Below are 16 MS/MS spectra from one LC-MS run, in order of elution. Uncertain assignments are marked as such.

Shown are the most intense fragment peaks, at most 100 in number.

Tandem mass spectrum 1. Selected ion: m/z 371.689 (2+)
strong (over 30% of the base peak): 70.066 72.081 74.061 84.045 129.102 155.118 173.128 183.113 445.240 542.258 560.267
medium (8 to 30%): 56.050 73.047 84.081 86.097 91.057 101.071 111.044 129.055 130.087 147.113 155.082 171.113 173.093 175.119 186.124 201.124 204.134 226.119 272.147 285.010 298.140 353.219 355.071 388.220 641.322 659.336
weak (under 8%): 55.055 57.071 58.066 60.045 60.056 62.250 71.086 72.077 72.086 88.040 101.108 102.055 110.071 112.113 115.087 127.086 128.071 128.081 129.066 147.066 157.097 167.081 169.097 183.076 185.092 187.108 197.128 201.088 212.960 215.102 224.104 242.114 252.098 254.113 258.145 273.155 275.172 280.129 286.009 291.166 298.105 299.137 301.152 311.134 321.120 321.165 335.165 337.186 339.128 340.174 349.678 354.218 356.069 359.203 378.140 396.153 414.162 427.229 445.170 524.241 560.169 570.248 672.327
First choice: TVD[Dehydrated]GPSGK
Probability correct: 75%
Also possible: T[Dehydrated]VDGPSGK, probability 10%
Annotation (top candidate):
- 60.05: immonium S
- 70.07: immonium P
- 72.08: immonium V
- 74.06: a1
- 84.08: immonium K-NH3
- 101.11: immonium K
- 127.09: internal-GP-CO
- 129.10: y1-H2O
- 130.09: y1-NH3
- 147.11: y1
- 155.08: internal-GP
- 157.10: internal-PS-CO
- 167.08: internal-PS-H2O
- 173.13: a2
- 183.11: b2-H2O
- 185.09: internal-PS
- 186.12: y2-H2O
- 187.11: y2-NH3
- 201.12: b2
- 204.13: y2
- 224.10: internal-GPS-H2O
- 242.11: internal-GPS
- 252.10: internal-D[Dehydrated]GP
- 254.11: internal-VD[Dehydrated]G
- 273.16: y3-H2O
- 280.13: b3-H2O
- 291.17: y3
- 298.14: b3
- 299.14: internal-GPSG
- 321.17: y7 2+
- 339.13: internal-D[Dehydrated]GPS
- 388.22: y4
- 427.23: y5-H2O
- 445.24: y5
- 524.24: y6-H2O
- 542.26: y6
- 641.32: y7

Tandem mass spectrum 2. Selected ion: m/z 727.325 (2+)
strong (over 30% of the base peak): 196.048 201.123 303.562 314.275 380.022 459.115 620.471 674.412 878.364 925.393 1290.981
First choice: none found

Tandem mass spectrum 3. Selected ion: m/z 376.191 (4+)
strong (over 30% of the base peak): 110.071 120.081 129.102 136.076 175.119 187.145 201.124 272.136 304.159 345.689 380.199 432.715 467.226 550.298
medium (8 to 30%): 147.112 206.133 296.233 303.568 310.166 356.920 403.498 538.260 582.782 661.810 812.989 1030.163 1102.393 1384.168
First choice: RDPHLAC[Propionamide]VAYER isolated at M+1
Probability correct: 99%
Chemical formula: C64H101N21O19S; Share of listed intensity explained: 50%; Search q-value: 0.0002
Annotation:
- 110.07: immonium H
- 136.08: immonium Y
- 175.12: y1
- 272.14: b2
- 304.16: y2
- 310.17: b5 2+
- 345.69: b6 2+
- 432.72: b7 2+
- 467.23: y3
- 538.26: y4

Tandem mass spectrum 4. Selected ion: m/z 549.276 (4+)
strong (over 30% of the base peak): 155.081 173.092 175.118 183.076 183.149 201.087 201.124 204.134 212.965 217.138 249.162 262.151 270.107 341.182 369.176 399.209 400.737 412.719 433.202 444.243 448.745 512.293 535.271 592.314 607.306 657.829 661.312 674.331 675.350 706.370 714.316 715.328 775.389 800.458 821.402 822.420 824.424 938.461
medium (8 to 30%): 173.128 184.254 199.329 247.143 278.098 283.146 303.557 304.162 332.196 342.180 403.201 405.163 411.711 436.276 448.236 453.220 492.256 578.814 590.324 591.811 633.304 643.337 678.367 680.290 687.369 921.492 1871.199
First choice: KSDIYVC[Propionamide]MISSAHNVAAQGK isolated at M+1
Probability correct: 99%
Chemical formula: C93H153N27O30S2; Share of listed intensity explained: 20%; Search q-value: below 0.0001
Annotation:
- 204.13: y2
- 304.16: b5 2+
- 332.20: y3
- 412.72: y8 2+
- 444.24: b4
- 448.24: y9 2+
- 535.27: y11 2+
- 591.81: y12 2+
- 592.31: y12 2+ iso1
- 607.31: b5
- 687.37: y7
- 706.37: b6
- 824.42: y8

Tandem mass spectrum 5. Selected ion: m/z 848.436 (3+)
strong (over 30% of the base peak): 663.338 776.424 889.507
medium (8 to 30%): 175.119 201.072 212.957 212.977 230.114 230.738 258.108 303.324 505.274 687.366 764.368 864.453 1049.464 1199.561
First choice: AADPTFAM[Oxidation]GHAIAN[Deamidated]GLVLIGTGSSVR
Probability correct: 85%
Chemical formula: C110H179N31O36S; Share of listed intensity explained: 68%
Annotation:
- 175.12: y1
- 230.11: a3
- 258.11: b3
- 505.27: y5
- 663.34: y7
- 776.42: y8
- 889.51: y9
- 1199.56: b12

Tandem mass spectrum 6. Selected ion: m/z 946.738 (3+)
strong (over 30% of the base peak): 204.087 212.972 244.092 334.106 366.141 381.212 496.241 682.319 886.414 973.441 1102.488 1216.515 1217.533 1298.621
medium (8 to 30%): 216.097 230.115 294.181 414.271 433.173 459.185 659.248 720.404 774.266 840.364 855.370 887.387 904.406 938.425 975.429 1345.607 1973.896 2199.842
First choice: ADM[Oxidation]VNEDLLSDGTNENESGFWDSFK isolated at M+2
Probability correct: 85%
Chemical formula: C120H174N30O48S; Share of listed intensity explained: 50%; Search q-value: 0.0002
Annotation:
- 216.10: internal-TN
- 244.09: internal-NE
- 294.18: y2
- 334.11: b3
- 381.21: y3
- 433.17: b4
- 459.19: internal-TNEN
- 496.24: y4
- 682.32: y5
- 774.27: b7-NH3
- 886.41: y7
- 973.44: y8
- 1102.49: y9
- 1216.52: y10

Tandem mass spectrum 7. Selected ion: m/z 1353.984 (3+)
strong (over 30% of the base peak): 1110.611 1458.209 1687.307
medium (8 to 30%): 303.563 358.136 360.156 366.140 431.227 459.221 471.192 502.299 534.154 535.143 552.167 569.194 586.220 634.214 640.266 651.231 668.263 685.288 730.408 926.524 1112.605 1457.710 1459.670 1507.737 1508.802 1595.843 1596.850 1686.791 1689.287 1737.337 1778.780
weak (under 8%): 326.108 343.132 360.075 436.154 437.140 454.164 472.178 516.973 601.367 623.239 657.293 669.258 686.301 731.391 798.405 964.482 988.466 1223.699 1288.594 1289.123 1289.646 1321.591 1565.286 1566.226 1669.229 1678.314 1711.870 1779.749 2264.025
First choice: NNNQDVPFDVPELWYEEEKDSPTSLPSPVEVNLQK isolated at M+3
Probability correct: 90%
Chemical formula: C180H270N44O63; Share of listed intensity explained: 45%; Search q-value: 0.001
Annotation:
- 326.11: b3-NH3
- 343.13: b3
- 358.14: internal-NQD
- 360.16: internal-PFD
- 454.16: b4-NH3
- 459.22: internal-DVPF
- 471.19: b4
- 472.18: internal-NNQD
- 502.30: y4
- 569.19: b5-NH3
- 586.22: b5
- 601.37: y5
- 657.29: a6
- 668.26: b6-NH3
- 685.29: b6
- 730.41: y6
- 926.52: y8
- 1110.61: y10
- 1223.70: y11
- 1457.71: y25 2+
- 1458.21: y25 2+ iso1
- 1566.23: b27 2+
- 1595.84: y15
- 1596.85: y15 iso1
- 1678.31: y29-NH3 2+

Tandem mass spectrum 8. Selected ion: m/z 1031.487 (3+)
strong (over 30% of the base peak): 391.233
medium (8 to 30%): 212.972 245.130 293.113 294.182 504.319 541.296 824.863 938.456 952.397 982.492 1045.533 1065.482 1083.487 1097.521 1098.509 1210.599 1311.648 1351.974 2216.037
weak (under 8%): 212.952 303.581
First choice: TDC[Propionamide]HAGVGGTIYEYGALTIDGEEYIPFK isolated at M+2
Probability correct: 90%
Chemical formula: C139H204N32O46S; Share of listed intensity explained: 74%; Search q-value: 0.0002
Annotation:
- 245.13: internal-PF
- 293.11: internal-YE
- 294.18: y2
- 391.23: y3
- 504.32: y4
- 824.86: b16-H2O 2+
- 952.40: b10-H2O
- 982.49: y8
- 1065.48: b11-H2O
- 1083.49: b11
- 1097.52: y9
- 1210.60: y10
- 1311.65: y11

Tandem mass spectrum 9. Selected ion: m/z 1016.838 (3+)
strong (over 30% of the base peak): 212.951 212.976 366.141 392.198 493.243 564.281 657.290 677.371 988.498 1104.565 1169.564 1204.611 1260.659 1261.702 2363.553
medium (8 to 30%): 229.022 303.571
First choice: EVENNLEEEQVVSLSSGVVQEALATNMK isolated at M+2
Probability correct: 60%
Annotation:
- 392.20: y3
- 493.24: y4
- 564.28: y5
- 677.37: y6
- 1104.57: y10
- 1260.66: y12

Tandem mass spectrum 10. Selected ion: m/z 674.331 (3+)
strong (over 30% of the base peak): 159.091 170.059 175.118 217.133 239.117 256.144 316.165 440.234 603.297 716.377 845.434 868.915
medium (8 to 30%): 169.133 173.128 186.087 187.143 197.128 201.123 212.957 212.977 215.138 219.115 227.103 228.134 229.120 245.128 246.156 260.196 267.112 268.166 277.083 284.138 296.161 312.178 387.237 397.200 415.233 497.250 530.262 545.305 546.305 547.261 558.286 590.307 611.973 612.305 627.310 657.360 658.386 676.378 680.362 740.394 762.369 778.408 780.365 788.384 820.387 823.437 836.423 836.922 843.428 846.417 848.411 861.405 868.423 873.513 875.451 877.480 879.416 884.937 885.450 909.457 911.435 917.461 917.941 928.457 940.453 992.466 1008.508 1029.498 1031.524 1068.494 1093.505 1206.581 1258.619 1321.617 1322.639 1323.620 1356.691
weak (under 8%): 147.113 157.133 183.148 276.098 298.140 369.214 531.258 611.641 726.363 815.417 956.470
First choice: WPPFAVDLTM[Oxidation]ELYQHR isolated at M+2
Probability correct: 99%
Chemical formula: C94H135N23O25S; Share of listed intensity explained: 38%; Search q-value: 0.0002
Annotation:
- 159.09: immonium W
- 175.12: y1
- 256.14: a2
- 284.14: b2
- 312.18: y2
- 316.17: internal-PFA
- 415.23: internal-PFAV
- 440.23: y3
- 530.26: internal-PFAVD
- 547.26: y8 2+
- 603.30: y4
- 627.31: internal-PPFAVD
- 716.38: y5
- 836.42: y14-CH4SO 2+
- 836.92: y14-CH4SO 2+ iso1
- 868.42: y14 2+
- 928.46: y7-CH4SO
- 992.47: y7
- 1093.51: y8
- 1206.58: y9
- 1321.62: y10
- 1356.69: y11-CH4SO

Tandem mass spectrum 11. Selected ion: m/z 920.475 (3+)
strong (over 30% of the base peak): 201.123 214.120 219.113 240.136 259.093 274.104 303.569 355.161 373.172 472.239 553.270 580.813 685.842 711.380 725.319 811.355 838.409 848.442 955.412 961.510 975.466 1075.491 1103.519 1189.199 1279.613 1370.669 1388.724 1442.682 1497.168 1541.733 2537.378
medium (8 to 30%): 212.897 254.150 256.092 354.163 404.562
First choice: IFHEALHLAQVEPAVGAHIGDSYQR isolated at M+1
Probability correct: 90%
Chemical formula: C124H188N36O36; Share of listed intensity explained: 43%; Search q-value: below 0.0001
Annotation:
- 354.16: y6-H2O 2+
- 373.17: internal-IGDS
- 553.27: y4
- 580.81: b10 2+
- 685.84: y13 2+
- 711.38: b6
- 725.32: y6
- 838.41: y7
- 848.44: b7
- 961.51: b8
- 975.47: y8
- 1103.52: y10
- 1370.67: y13
- 1388.72: b12

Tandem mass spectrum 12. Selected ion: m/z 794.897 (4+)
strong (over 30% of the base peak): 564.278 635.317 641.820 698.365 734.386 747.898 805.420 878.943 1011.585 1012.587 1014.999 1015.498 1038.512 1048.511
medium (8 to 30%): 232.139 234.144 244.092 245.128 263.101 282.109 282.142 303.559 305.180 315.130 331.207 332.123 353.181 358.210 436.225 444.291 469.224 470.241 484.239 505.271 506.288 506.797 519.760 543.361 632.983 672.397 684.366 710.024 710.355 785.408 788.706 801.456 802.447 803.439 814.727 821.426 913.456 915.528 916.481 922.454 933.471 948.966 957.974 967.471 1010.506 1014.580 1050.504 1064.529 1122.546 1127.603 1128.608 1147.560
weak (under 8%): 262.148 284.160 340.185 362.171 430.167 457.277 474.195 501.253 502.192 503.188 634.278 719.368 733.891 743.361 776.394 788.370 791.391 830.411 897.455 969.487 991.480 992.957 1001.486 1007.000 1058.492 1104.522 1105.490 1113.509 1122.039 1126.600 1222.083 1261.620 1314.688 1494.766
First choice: RVSMELGGHAPFIVFDSANVDQAVAGAMASK isolated at M+1
Probability correct: 98%
Chemical formula: C138H219N39O43S2; Share of listed intensity explained: 63%; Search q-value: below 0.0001
Annotation:
- 234.14: y2
- 244.09: internal-DQ
- 245.13: y5-H2O 2+
- 263.10: internal-FD
- 305.18: y3
- 315.13: internal-DQA
- 358.21: internal-PFI
- 362.17: internal-VFD
- 436.23: y4
- 457.28: internal-PFIV
- 484.24: b9 2+
- 519.76: b10 2+
- 564.28: y6
- 635.32: y7
- 641.82: b12 2+
- 698.37: b13 2+
- 710.02: b20 3+
- 710.36: y15 2+
- 734.39: y8
- 747.90: b14 2+
- 805.42: y9
- 814.73: b23 3+
- 821.43: b15 2+
- 830.41: b8
- 878.94: b16 2+
- 913.46: b17-H2O 2+
- 922.45: b17 2+
- 933.47: y10
- 948.97: b18-H2O 2+
- 957.97: b18 2+
- 967.47: b9
- 1010.51: b30 3+
- 1015.00: b19 2+
- 1015.50: b19 2+ iso1
- 1038.51: b10
- 1048.51: y11
- 1064.53: b20 2+
- 1122.04: b21 2+
- 1122.55: b21 2+ iso1
- 1147.56: y12
- 1222.08: y25-NH3 2+
- 1261.62: y13
- 1494.77: b14

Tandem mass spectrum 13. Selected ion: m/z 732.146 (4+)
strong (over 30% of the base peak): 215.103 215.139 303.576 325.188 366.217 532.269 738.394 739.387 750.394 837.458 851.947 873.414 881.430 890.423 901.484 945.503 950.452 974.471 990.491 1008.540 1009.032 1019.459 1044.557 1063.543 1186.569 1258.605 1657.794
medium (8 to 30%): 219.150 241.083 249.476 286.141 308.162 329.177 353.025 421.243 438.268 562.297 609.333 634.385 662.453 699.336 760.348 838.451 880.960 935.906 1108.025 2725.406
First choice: NPILWNVADVVIRFPEDDVPSTVLSK isolated at M+2
Probability correct: 90%
Chemical formula: C134H211N33O40; Share of listed intensity explained: 32%; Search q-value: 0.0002
Annotation:
- 215.14: y4-NH3 2+
- 286.14: internal-VAD
- 308.16: b3-NH3
- 325.19: b3
- 366.22: y7 2+
- 421.24: b4-NH3
- 438.27: b4
- 634.39: y6
- 738.39: b6
- 837.46: b7
- 851.95: y15 2+
- 901.48: y16 2+
- 1008.54: y18 2+

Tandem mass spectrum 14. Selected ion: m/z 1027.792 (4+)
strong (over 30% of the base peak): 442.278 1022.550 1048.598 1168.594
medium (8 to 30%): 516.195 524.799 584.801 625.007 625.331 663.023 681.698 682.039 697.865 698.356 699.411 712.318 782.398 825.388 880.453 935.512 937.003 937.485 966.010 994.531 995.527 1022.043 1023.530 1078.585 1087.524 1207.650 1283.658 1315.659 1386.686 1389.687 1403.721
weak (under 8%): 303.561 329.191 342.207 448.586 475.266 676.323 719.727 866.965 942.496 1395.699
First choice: LPVQGFGHLVPSSEDPVILGIVYDSVAFPEQDGSLPGLR isolated at M+3
Probability correct: 90%
Chemical formula: C188H290N46O57; Share of listed intensity explained: 64%; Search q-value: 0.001
Annotation:
- 442.28: y4
- 475.27: b9 2+
- 516.20: internal-PSSED
- 524.80: b10 2+
- 584.80: y11 2+
- 625.33: b6-NH3
- 699.41: y7
- 782.40: b15 2+
- 880.45: b17 2+
- 937.00: b18 2+
- 942.50: y9
- 1022.04: b20 2+
- 1022.55: p-H2O 4+
- 1023.53: y19-NH3 2+
- 1048.60: b10
- 1078.59: b21 2+
- 1168.59: y11
- 1315.66: y12
- 1386.69: y13

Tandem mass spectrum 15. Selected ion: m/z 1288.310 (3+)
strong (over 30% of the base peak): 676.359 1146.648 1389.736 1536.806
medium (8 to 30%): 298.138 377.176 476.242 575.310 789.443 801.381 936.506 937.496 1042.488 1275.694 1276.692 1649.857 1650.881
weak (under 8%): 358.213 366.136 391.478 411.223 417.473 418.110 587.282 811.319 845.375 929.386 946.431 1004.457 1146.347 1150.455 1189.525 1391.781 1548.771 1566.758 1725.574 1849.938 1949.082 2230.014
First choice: GNSPVFNETLFFNVFDSPAELFNEPIFITVVDSR isolated at M+1
Probability correct: 90%
Chemical formula: C180H261N41O54; Share of listed intensity explained: 80%; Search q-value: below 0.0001
Annotation:
- 298.14: internal-PAE
- 358.21: internal-PIF
- 377.18: y3
- 411.22: internal-PAEL
- 476.24: y4
- 575.31: y5
- 587.28: internal-PVFNE
- 676.36: y6
- 789.44: y7
- 845.38: b8
- 929.39: b9-NH3
- 936.51: y8
- 946.43: b9
- 1042.49: b10-NH3
- 1146.65: y10
- 1275.69: y11
- 1276.69: y11 iso1
- 1389.74: y12
- 1536.81: y13
- 1548.77: b14-H2O
- 1566.76: b14
- 1649.86: y14
- 1849.94: y16

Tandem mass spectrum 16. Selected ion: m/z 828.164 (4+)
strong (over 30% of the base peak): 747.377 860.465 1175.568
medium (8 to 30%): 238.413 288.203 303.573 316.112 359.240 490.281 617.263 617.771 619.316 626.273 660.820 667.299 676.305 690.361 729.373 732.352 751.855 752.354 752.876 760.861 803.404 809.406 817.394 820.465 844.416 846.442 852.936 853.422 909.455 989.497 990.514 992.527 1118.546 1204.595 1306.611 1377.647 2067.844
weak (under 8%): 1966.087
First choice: EAPADM[Oxidation]GAHQGVAVLGIALIAMGEEIGAEMALR isolated at M+2
Probability correct: 95%
Chemical formula: C141H235N39O46S3; Share of listed intensity explained: 74%; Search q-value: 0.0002
Annotation:
- 288.20: y2
- 316.11: internal-GEE
- 359.24: y3
- 490.28: y4
- 617.26: b13-H2O 2+
- 617.77: b13-NH3 2+
- 619.32: y5
- 626.27: b13 2+
- 667.30: b14-NH3 2+
- 690.36: y6
- 729.37: y7-H2O
- 732.35: b15 2+
- 747.38: y7
- 751.86: b16-H2O 2+
- 752.35: b16-NH3 2+
- 760.86: b16 2+
- 817.39: b17 2+
- 844.42: b18-NH3 2+
- 852.94: b18 2+
- 860.47: y8
- 909.46: b19 2+
- 989.50: y9
- 992.53: b21-H2O 2+
- 1118.55: y10
- 1175.57: y11
- 1306.61: y12
- 1377.65: y13

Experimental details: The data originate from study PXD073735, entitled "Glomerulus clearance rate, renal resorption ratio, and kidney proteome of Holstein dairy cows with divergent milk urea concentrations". Species of origin: Bos taurus. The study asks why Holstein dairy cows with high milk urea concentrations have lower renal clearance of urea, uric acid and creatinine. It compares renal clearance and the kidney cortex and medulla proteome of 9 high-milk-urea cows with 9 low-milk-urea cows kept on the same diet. Sample details: strain: German Holstein; material: kidney cortex and medulla; medium: total mixed ration, 15% crude protein. Proteolysis was carried out with trypsin. Data were collected on Q Exactive HF.